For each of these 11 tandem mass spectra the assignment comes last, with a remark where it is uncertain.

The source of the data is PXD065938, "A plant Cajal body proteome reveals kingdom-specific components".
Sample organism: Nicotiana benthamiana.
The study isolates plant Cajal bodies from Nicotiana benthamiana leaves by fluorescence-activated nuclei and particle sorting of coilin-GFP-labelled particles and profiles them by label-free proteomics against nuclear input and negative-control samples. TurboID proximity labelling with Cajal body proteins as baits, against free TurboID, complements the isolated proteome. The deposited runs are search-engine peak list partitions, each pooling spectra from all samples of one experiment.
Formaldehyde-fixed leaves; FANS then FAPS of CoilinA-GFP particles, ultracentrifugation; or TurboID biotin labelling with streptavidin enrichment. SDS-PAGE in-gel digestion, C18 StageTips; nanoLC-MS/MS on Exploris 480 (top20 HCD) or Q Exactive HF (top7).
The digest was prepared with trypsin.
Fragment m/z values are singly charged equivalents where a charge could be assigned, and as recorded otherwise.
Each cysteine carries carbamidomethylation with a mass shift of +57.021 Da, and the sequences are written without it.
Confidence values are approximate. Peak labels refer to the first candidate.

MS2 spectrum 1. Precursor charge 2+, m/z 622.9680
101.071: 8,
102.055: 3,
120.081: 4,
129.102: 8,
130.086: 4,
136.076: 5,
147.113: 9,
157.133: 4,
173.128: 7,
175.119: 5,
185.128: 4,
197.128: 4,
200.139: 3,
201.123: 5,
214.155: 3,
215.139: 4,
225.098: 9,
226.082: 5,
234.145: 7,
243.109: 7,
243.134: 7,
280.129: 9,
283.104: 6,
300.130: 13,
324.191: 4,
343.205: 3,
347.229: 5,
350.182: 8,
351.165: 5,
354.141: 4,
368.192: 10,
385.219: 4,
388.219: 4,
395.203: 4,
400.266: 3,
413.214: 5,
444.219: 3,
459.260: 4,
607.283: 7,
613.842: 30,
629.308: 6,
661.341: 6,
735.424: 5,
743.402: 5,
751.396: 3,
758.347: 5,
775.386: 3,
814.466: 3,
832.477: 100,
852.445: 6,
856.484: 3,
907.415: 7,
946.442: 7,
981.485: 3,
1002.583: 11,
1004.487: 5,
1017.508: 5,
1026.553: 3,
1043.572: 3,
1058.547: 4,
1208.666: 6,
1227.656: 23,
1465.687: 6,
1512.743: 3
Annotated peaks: none
Sequences that fit: not identified

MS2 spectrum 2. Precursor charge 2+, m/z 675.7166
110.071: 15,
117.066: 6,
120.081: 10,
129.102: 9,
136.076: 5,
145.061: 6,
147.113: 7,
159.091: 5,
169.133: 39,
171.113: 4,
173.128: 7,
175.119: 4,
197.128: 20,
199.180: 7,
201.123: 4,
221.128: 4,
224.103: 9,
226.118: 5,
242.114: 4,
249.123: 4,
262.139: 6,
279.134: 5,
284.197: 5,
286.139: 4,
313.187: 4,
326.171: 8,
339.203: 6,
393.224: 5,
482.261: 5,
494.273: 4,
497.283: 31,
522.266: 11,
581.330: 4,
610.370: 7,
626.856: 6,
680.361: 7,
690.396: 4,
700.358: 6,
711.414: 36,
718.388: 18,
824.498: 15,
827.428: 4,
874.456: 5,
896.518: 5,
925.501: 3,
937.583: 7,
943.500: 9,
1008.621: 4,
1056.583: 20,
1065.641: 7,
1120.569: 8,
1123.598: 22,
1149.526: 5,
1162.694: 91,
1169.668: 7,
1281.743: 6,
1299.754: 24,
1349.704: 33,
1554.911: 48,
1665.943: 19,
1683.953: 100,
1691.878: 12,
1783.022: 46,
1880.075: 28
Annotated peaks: none
Sequences that fit: unknown

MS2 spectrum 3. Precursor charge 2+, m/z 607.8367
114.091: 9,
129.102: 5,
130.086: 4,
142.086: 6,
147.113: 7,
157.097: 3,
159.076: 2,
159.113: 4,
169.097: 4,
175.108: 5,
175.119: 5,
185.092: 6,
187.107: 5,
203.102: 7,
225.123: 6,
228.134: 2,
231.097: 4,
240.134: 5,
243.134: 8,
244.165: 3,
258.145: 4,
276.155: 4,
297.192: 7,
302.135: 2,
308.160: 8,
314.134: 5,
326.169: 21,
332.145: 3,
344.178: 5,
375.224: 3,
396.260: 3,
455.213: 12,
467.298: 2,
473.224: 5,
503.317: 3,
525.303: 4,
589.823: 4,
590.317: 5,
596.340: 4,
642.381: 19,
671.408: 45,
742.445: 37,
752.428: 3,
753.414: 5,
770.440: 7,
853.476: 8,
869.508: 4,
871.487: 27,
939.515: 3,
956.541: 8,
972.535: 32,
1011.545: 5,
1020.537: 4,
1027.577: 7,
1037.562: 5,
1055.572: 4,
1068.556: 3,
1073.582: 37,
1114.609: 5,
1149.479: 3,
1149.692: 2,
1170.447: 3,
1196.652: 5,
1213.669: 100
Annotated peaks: none
Sequences that fit: no confident match

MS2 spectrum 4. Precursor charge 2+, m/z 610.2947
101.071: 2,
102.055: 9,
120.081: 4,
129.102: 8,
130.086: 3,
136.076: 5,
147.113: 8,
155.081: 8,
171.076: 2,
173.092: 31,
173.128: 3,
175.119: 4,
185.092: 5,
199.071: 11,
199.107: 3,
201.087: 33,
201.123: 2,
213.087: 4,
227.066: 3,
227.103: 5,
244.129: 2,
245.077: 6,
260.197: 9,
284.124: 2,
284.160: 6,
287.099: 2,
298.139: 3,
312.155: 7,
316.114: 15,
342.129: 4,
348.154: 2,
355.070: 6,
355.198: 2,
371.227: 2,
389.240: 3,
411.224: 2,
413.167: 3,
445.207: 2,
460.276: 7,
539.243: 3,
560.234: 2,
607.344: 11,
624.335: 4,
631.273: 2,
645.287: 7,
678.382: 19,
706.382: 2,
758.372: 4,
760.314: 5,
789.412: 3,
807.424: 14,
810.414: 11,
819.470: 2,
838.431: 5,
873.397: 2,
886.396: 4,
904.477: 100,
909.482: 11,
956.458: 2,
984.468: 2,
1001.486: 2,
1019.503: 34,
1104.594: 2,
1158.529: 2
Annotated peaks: none
Sequences that fit: no confident match

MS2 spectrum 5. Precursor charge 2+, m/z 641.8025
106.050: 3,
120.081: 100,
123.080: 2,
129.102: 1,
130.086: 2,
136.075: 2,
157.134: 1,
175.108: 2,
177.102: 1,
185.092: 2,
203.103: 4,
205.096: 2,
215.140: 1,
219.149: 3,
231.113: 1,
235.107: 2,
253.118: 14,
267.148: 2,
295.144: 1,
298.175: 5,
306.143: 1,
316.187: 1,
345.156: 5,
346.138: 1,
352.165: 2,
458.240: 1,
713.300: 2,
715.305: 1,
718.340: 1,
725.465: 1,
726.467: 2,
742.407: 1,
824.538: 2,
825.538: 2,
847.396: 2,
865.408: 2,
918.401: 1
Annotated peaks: none
Sequences that fit: no reliable match

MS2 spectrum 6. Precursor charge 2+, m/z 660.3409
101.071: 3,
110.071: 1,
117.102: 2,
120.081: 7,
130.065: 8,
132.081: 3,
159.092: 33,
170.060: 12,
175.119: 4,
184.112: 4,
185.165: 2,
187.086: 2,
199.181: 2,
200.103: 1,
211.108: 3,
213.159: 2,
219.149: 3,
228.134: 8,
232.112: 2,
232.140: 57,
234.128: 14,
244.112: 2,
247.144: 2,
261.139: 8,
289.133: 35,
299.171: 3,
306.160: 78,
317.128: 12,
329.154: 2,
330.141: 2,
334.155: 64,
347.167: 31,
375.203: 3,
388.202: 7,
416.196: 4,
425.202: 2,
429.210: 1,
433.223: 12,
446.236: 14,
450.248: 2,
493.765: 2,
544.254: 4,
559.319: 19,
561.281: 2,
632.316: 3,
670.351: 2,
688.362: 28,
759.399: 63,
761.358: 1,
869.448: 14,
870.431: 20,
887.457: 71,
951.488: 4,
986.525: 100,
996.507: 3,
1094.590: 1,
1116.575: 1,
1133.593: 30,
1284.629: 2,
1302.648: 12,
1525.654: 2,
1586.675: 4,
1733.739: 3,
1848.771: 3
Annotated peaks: none
Sequences that fit: none found

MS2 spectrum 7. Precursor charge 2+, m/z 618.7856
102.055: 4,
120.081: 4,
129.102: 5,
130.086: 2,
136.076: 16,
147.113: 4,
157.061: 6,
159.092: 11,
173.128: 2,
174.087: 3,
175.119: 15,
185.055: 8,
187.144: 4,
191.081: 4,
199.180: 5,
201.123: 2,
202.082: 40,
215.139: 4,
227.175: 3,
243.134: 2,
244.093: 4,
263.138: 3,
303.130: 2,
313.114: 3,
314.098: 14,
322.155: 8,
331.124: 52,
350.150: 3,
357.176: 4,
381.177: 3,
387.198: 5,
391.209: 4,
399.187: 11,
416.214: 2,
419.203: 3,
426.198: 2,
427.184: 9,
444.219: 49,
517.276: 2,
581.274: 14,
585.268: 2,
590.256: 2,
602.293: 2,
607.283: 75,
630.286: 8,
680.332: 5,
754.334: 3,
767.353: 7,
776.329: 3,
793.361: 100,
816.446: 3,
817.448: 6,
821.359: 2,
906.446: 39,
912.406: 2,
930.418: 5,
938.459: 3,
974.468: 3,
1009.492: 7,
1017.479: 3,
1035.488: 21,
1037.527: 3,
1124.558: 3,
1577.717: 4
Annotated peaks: none
Sequences that fit: unidentified

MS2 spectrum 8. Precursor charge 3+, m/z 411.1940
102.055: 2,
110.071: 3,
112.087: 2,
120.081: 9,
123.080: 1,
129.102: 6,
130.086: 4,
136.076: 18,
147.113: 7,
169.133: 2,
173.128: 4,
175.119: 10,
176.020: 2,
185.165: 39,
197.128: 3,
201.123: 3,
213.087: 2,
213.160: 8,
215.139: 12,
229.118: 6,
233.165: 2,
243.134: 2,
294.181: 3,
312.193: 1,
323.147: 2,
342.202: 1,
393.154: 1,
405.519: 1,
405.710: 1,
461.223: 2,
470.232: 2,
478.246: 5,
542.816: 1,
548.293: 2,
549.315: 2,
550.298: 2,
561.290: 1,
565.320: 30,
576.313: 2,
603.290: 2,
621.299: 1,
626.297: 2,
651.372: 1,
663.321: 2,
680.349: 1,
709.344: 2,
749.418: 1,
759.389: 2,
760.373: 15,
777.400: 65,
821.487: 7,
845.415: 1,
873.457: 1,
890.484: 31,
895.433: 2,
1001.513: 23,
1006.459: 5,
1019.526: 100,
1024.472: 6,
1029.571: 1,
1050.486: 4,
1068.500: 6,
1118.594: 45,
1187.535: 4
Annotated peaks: none
Sequences that fit: unknown

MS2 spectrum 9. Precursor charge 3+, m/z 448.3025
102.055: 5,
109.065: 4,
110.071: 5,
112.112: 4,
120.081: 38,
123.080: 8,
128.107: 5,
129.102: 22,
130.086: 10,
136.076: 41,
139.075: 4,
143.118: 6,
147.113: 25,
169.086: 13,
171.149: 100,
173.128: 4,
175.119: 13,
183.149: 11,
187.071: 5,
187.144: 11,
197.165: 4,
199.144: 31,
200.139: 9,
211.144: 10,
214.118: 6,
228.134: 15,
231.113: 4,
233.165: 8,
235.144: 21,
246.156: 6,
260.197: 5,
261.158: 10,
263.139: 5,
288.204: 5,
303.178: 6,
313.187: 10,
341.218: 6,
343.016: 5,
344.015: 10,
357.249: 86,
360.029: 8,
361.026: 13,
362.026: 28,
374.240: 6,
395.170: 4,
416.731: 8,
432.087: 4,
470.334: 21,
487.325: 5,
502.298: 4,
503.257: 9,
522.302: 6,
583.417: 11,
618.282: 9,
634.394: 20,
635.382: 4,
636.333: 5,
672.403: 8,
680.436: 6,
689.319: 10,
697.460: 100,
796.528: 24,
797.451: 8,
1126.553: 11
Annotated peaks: none
Sequences that fit: unknown

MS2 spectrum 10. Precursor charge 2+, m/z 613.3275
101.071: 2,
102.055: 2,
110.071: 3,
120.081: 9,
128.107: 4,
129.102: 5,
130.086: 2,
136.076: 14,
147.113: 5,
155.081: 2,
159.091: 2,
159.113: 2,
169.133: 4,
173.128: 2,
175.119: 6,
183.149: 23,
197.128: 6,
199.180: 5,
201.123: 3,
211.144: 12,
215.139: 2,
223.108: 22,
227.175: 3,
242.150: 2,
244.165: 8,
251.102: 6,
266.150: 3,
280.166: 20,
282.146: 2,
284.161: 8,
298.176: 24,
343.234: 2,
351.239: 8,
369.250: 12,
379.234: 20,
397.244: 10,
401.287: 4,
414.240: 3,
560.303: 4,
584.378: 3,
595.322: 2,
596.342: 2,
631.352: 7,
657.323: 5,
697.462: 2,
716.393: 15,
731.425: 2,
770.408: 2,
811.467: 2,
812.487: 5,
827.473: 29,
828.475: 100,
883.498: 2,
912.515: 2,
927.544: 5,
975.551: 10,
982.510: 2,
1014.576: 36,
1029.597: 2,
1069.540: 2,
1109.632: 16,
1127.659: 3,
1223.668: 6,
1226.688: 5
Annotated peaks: 147.113 (y1 +K); 244.165 (y2 +P); 343.234 (y3 +V); 584.378 (y5 +LQ); 697.462 (y6 +I); 812.487 (y7 +D); 975.551 (y8 +Y); 251.102 (b2 +SY); 129.102 (y1-H2O); 130.086 (y1-NH3); 223.108 (a2); 101.071 (imm. Q); 136.076 (imm. Y)
Sequences that fit:
#1 SYYDILQVPK: very likely
Mods: none; Cleavages seen: 7 of 9

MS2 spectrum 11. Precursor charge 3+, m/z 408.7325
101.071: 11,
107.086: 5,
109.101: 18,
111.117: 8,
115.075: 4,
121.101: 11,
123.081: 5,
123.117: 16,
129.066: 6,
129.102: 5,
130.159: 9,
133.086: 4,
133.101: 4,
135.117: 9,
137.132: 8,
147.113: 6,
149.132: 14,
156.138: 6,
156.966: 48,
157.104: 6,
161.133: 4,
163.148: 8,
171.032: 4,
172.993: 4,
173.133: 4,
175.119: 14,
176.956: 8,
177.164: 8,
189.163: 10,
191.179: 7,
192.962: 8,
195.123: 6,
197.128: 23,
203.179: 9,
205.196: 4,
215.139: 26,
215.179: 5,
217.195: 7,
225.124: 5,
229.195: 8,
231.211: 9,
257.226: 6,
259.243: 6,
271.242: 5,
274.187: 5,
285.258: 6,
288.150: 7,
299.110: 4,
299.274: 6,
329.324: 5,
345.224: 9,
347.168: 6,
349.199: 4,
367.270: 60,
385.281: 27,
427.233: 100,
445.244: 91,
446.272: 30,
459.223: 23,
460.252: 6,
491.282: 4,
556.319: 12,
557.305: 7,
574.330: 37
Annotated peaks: none
Sequences that fit: no reliable match